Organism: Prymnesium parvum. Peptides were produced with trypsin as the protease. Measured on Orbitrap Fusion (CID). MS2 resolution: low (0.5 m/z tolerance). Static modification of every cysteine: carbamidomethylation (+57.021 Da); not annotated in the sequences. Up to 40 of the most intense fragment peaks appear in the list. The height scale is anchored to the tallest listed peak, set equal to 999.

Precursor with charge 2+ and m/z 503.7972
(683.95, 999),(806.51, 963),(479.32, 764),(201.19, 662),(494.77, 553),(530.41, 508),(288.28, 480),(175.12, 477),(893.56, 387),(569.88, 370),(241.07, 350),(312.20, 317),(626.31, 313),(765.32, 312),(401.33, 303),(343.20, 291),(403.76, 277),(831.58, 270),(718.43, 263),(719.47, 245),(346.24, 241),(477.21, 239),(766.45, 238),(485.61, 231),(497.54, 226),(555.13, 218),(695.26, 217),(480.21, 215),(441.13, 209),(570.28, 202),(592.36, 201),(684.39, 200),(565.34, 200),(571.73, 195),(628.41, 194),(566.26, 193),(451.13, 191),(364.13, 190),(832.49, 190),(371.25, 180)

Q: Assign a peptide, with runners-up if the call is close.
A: ISYLELLR
Confidence in the match: confident, 99%

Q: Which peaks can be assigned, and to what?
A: 175.12 is y1; 288.28 is y2; 401.33 is y3; 530.41 is y4; 806.51 is y6; 403.76 is y6^2+; 893.56 is y7; 201.19 is b2; 364.13 is b3; 477.21 is b4; 719.47 is b6; 346.24 is b3-18; 494.77 is precursor-18^2+

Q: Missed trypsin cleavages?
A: None were missed.

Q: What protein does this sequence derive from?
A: Glycosyl hydrolase family 13 catalytic domain-containing protein (AB1Y20_010425, A0AB34IS48), residues 849 to 856.

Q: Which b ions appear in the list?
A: b2, b3, b4 and b6.

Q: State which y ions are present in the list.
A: y1, y2, y3, y4, y6 and y7.